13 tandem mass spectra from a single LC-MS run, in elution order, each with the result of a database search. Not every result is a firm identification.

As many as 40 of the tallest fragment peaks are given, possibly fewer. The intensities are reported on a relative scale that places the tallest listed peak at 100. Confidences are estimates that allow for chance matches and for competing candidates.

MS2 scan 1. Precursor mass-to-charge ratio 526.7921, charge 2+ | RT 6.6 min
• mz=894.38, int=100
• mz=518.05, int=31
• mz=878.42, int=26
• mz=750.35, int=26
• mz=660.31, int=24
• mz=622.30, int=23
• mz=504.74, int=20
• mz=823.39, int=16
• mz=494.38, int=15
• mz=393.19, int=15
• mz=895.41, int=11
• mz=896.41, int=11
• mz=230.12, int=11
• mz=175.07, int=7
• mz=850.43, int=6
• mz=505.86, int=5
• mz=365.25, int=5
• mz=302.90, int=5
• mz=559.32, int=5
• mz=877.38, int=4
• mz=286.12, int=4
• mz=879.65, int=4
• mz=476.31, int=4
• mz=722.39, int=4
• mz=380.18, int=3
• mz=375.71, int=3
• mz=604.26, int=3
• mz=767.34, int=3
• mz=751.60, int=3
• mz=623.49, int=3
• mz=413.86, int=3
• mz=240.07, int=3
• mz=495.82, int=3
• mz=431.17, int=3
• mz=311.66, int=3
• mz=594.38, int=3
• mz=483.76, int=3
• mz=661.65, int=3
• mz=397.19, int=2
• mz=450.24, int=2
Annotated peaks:
m/z 175.07: y1+
m/z 286.12: y3-NH3+
m/z 431.17: y4+
m/z 476.31: b2-H2O+
m/z 494.38: b2+
m/z 518.05: p-H2O++
m/z 559.32: y5+
m/z 594.38: a3+
m/z 604.26: b3-H2O+
m/z 622.30: b3+
m/z 623.49: b3+ isotope
m/z 750.35: b4+
m/z 850.43: a6+
m/z 878.42: b6+
Proposed peptide: [TMT6plex]-TYQQAGR
How sure: fairly high
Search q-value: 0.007; Observed mass: 1051.570 Da

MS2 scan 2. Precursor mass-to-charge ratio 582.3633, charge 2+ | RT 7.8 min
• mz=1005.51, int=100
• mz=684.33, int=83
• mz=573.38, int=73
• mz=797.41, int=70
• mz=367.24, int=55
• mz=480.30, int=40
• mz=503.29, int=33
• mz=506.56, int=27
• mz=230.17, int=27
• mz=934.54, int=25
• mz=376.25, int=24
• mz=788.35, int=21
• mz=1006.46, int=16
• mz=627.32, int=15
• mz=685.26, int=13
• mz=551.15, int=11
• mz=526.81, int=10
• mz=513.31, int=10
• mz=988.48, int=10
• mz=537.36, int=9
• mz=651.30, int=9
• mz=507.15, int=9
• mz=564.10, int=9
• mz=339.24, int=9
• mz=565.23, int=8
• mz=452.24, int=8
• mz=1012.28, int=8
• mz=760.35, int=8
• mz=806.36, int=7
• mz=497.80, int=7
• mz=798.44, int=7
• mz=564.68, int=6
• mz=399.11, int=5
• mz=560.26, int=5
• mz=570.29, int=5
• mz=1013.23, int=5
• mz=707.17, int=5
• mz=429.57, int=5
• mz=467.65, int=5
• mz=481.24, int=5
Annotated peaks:
m/z 339.24: a1+
m/z 367.24: b1+
m/z 376.25: y1+
m/z 399.11: y6++
m/z 452.24: a2+
m/z 480.30: b2+
m/z 481.24: b2+ isotope
m/z 513.31: y2+
m/z 537.36: b3+
m/z 570.29: y3+
m/z 573.38: p-H2O++
m/z 627.32: y4+
m/z 651.30: b5+
m/z 684.33: y5+
m/z 685.26: y5+ isotope
m/z 760.35: a6+
m/z 788.35: b6+
m/z 797.41: y6+
m/z 798.44: y6+ isotope
Proposed peptide: [TMT6plex]-HIGGGHK[TMT6plex]
How sure: fairly high
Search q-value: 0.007; Observed mass: 1162.712 Da

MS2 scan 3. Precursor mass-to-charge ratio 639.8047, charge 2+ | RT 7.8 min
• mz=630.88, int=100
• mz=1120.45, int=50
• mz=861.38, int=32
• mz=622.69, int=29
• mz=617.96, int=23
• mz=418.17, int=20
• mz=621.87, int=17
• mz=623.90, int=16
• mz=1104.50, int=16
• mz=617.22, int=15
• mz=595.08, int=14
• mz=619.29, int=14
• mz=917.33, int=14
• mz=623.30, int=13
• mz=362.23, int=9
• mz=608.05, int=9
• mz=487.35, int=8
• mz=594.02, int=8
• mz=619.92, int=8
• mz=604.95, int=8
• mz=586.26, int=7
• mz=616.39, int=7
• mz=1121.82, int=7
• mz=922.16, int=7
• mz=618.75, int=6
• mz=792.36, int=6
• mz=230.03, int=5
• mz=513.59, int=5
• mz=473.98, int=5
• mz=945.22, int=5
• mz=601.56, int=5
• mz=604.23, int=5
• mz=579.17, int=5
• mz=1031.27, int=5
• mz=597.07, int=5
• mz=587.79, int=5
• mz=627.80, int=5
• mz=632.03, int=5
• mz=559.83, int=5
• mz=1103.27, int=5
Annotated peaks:
m/z 418.17: y3+
m/z 487.35: b2+
m/z 586.26: b3+
m/z 630.88: p-H2O++
m/z 792.36: y6+
m/z 861.38: b5+
m/z 1104.50: b7+
Proposed peptide: [TMT6plex]-QEVC[Carbamidomethyl]DNER
How sure: very low
Observed mass: 1277.595 Da

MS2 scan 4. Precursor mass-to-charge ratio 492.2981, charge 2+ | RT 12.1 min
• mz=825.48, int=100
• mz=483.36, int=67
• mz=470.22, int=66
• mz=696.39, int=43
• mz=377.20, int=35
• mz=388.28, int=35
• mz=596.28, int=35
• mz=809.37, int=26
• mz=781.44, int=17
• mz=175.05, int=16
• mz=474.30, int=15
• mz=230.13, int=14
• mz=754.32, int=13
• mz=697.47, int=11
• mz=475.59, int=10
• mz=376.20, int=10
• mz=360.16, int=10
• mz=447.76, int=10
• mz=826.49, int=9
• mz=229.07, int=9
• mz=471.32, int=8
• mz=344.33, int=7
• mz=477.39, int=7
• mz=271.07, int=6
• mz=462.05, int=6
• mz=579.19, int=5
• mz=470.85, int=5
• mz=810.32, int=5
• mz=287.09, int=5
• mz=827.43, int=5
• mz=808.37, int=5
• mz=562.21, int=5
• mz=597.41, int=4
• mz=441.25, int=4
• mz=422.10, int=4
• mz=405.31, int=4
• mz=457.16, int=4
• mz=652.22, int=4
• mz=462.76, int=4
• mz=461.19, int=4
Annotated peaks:
m/z 175.05: y1+
m/z 271.07: y2-NH3+
m/z 287.09: b1+
m/z 360.16: a2+
m/z 388.28: b2+
m/z 457.16: a3+
m/z 483.36: p-H2O++
m/z 579.19: y5-NH3+
m/z 596.28: y5+
m/z 597.41: y5+ isotope
m/z 696.39: b5+
m/z 781.44: a6+
m/z 809.37: b6+
m/z 810.32: b6+ isotope
Proposed peptide: [TMT6plex]-GTPPNLR
How sure: low
Observed mass: 982.582 Da

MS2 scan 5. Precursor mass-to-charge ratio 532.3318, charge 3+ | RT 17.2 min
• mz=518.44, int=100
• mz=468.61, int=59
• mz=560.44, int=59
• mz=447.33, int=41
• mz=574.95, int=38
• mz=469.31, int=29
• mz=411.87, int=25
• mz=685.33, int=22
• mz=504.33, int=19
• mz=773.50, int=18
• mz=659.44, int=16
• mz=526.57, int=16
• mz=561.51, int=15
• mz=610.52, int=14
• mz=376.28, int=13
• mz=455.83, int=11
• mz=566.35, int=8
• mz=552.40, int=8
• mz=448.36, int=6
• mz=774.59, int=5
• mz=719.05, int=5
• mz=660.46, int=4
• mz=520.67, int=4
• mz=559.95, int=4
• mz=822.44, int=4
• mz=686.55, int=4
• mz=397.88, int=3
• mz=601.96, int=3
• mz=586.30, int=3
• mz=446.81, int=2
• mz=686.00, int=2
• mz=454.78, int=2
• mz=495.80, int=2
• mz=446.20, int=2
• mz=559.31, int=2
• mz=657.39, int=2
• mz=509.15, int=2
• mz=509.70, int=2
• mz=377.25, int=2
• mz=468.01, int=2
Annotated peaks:
m/z 376.28: y1+
m/z 377.25: y1+ isotope
m/z 411.87: b5++
m/z 447.33: y2+
m/z 448.36: y2+ isotope
m/z 455.83: y6++
m/z 518.44: b7++
m/z 526.57: p-H2O+++
m/z 560.44: y3+
m/z 561.51: y3+ isotope
m/z 574.95: b8++
m/z 610.52: b9++
m/z 685.33: b4+
m/z 773.50: y5+
m/z 774.59: y5+ isotope
m/z 822.44: b5+
Proposed peptide: [TMT6plex]-REIGHGRLAK[TMT6plex]
How sure: very low
Observed mass: 1593.974 Da

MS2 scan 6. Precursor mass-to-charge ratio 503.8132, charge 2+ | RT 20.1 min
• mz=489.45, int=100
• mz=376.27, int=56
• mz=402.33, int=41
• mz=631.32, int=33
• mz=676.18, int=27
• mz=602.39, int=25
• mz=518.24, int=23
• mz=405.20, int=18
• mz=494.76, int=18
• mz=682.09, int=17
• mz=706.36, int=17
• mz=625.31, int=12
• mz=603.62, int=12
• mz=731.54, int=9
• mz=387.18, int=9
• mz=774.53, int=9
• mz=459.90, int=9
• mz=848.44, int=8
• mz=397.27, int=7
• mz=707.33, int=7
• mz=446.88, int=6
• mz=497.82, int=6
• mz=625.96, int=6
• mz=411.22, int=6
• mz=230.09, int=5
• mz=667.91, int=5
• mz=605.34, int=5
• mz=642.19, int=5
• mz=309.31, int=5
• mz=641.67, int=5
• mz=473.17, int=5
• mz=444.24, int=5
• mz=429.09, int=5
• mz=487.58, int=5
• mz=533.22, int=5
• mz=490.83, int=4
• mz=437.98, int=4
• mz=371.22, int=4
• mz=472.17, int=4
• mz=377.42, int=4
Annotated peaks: nothing assigned
Proposed peptide: unassigned
Observed mass: 1005.612 Da

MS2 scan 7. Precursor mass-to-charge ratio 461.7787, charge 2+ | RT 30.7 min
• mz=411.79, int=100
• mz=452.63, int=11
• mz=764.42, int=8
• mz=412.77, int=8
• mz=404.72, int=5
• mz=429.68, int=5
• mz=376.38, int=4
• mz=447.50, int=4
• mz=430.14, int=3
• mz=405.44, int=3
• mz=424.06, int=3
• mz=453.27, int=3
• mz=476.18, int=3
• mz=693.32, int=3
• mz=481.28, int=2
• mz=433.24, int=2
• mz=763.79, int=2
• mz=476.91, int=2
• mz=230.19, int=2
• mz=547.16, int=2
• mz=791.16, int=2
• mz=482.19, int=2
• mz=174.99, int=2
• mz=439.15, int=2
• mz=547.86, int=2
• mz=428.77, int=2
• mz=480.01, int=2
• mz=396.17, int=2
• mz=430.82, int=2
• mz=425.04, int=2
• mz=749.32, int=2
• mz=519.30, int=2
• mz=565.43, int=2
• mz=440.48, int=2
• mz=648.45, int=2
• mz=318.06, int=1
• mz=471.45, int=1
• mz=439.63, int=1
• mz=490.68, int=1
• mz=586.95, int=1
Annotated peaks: nothing assigned
Proposed peptide: no reliable match
Observed mass: 921.543 Da

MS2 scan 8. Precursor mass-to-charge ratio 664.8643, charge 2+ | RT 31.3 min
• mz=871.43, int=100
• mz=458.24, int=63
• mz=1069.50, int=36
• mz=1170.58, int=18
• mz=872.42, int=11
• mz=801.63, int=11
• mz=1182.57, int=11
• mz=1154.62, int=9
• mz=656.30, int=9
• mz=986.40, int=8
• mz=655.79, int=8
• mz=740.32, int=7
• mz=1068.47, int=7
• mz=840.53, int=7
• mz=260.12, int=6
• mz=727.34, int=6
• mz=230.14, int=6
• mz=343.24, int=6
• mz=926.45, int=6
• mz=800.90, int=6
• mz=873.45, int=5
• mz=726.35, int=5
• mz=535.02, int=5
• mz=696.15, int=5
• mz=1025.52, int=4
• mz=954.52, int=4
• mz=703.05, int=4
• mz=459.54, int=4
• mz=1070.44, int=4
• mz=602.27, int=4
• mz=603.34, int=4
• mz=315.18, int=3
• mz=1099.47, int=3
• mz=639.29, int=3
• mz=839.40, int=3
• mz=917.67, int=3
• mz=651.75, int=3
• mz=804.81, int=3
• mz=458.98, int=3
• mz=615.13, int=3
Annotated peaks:
m/z 315.18: a1+
m/z 343.24: b1+
m/z 458.24: b2+
m/z 655.79: p-H2O++
m/z 740.32: b5+
m/z 871.43: y7+
m/z 872.42: y7+ isotope
m/z 926.45: b6+
m/z 986.40: y8+
m/z 1025.52: b7+
m/z 1154.62: b8+
Proposed peptide: [TMT6plex]-IDPNAWVER
How sure: fairly high
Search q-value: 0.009; Observed mass: 1327.714 Da

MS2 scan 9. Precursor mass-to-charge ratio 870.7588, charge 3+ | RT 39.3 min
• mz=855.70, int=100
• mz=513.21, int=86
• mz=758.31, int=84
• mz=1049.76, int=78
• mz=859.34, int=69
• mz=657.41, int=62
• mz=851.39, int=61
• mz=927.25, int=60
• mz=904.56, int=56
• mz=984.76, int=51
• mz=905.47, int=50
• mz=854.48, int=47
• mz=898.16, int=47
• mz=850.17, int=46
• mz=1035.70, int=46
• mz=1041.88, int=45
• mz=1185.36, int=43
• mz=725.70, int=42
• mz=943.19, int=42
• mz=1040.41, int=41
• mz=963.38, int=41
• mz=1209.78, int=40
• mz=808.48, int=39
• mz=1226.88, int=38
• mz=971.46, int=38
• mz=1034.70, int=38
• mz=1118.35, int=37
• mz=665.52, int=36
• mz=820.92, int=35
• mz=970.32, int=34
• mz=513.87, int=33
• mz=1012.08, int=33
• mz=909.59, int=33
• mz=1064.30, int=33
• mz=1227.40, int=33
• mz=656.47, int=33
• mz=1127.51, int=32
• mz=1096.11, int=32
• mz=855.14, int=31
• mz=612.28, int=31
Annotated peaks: nothing assigned
Proposed peptide: no confident match
Observed mass: 2609.255 Da

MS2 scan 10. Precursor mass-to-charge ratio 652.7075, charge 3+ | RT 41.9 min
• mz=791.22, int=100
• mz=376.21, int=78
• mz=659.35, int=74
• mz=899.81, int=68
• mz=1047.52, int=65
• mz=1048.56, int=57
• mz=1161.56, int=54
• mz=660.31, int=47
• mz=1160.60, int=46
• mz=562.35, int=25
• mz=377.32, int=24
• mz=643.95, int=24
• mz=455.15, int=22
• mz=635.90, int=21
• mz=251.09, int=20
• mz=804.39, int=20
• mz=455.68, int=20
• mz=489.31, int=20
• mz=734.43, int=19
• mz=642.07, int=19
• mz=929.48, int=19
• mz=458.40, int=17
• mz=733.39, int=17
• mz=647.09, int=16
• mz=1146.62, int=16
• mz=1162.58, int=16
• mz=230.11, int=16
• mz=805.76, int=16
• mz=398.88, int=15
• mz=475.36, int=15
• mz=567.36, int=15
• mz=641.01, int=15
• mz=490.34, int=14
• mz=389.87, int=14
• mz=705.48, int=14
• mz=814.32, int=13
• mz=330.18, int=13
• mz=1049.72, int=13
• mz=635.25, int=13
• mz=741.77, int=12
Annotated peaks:
m/z 330.18: y4++
m/z 376.21: y1+
m/z 377.32: y1+ isotope
m/z 398.88: y5++
m/z 455.15: y6++
m/z 562.35: y3+
m/z 659.35: y4+
m/z 705.48: b4+
m/z 791.22: b12++
m/z 804.39: b5+
m/z 1047.52: b7+
m/z 1160.60: b8+
Proposed peptide: [TMT6plex]-FQLSVQDIHPGEK[TMT6plex]
How sure: high
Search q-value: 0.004; Observed mass: 1955.101 Da

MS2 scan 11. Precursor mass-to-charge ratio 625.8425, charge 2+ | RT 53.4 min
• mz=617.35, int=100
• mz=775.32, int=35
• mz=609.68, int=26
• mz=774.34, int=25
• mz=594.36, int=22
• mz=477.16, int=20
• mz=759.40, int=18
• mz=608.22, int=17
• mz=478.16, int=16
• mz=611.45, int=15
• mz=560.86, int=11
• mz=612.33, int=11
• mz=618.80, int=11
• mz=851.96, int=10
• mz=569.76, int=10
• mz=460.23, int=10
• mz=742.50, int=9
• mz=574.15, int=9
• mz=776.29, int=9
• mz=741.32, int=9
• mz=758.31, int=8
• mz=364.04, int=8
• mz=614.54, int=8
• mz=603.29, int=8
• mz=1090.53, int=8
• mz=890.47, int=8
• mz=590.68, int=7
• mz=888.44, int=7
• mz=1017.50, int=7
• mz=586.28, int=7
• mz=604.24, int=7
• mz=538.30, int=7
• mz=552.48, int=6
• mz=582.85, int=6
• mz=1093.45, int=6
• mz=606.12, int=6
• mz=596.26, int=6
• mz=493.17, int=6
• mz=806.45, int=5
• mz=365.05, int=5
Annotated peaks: nothing assigned
Proposed peptide: no peptide assigned
Observed mass: 1249.670 Da

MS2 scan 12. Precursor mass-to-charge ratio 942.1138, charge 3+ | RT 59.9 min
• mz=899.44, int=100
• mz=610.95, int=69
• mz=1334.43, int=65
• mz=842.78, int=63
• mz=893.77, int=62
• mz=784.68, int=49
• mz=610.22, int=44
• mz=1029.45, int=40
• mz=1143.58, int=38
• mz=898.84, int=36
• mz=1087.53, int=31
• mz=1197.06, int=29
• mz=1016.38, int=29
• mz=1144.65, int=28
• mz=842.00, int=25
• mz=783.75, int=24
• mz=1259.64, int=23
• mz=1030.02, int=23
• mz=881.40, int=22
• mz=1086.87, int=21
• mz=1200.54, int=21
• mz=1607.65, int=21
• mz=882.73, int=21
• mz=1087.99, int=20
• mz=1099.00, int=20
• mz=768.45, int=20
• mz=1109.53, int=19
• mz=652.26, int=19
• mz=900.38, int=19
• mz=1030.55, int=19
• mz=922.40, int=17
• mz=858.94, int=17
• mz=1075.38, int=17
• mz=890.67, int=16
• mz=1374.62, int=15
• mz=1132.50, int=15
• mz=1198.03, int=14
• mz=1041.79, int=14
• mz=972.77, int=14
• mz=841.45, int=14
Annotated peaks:
m/z 610.22: b8++
m/z 652.26: y3+
m/z 783.75: b11++
m/z 841.45: b12++
m/z 881.40: y5+
m/z 898.84: b13++
m/z 972.77: b14++
m/z 1029.45: b15++
m/z 1086.87: b16++
m/z 1143.58: y7+
m/z 1144.65: y7+ isotope
Proposed peptide: [TMT6plex]-RAEQYLNDMTDDDFNDFK[TMT6plex]E
How sure: fairly high
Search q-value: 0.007; Observed mass: 2823.320 Da

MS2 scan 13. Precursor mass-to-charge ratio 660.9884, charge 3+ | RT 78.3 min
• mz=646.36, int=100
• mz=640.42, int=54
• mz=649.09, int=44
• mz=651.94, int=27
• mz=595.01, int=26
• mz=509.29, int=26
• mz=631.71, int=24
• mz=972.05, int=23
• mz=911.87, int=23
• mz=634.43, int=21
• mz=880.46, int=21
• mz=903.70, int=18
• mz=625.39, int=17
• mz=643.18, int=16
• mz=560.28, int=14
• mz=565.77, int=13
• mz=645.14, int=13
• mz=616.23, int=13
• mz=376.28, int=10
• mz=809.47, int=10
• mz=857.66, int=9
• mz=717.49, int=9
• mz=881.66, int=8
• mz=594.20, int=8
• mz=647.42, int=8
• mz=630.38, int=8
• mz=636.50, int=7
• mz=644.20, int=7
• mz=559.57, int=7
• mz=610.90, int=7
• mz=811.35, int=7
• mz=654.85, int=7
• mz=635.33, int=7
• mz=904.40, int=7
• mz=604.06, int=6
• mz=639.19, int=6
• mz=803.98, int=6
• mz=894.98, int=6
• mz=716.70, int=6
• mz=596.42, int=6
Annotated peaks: nothing assigned
Proposed peptide: no confident match
Observed mass: 1979.943 Da

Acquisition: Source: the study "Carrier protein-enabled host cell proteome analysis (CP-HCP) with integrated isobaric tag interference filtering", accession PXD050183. Species sampled: Escherichia coli. Recorded for this sample: strain: DH5-alpha; material: cell lysate digest; medium: LB broth. The protease used was trypsin. Acquisition: CID on Orbitrap Fusion. Fragment m/z values are accurate only to about 0.5.